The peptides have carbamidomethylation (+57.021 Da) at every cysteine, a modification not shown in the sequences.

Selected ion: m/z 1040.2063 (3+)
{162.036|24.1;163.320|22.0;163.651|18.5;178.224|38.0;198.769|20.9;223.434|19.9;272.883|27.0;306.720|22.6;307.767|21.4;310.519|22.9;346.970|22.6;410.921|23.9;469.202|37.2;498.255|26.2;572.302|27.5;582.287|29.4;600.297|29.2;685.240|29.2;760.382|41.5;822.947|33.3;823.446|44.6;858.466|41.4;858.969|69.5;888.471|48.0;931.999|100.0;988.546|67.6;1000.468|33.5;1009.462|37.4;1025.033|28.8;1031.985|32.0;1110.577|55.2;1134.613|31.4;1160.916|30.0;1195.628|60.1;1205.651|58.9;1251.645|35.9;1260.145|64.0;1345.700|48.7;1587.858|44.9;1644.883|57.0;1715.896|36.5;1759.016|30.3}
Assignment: AASEAGIEGLDELFAGPTAIAFVKGEAVDAAK (prob. 0.90)
Mods: none
Chemical formula: C139H220N34O47
Precursor mass error: +3.2 ppm
Intensity explained: 61%
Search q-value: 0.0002
Protein match: Large ribosomal subunit protein uL10 (rplJ, A0QS62)
Precursor neutral mass: 3117.597 Da
Explained peaks: y19++ at 931.999; y18++ M+1 at 858.969; y20++ at 988.546; y25++ at 1260.145; y24++ at 1195.628; y12 at 1205.651; y17 at 1644.883; y22++ at 1110.577; y9 at 888.471; y16 at 1587.858; y17++ M+1 at 823.446; y8 at 760.382; y18++ at 858.466; b6-H2O at 469.202; y25-NH3++ at 1251.645; y17++ at 822.947; y11 at 1134.613; b7-H2O at 582.287; b7 at 600.297; a7 at 572.302

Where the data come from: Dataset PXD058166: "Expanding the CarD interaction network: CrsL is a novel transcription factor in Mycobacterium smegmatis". The analysed material came from Mycolicibacterium smegmatis. Experimental condition: material: cells; genotype: CarD-FLAG; treatment: anhydrotetracycline induction; dose: 1 ng/mL anhydrotetracycline; time: exponential phase (6 h); medium: Middlebrook 7H9 with 0.2% glycerol and 0.05% Tween 80; extract: anti-FLAG immunoprecipitation eluate. The protein sample was treated with trypsin for digestion. MS2 spectra: HCD, acquired on Orbitrap Fusion Lumos.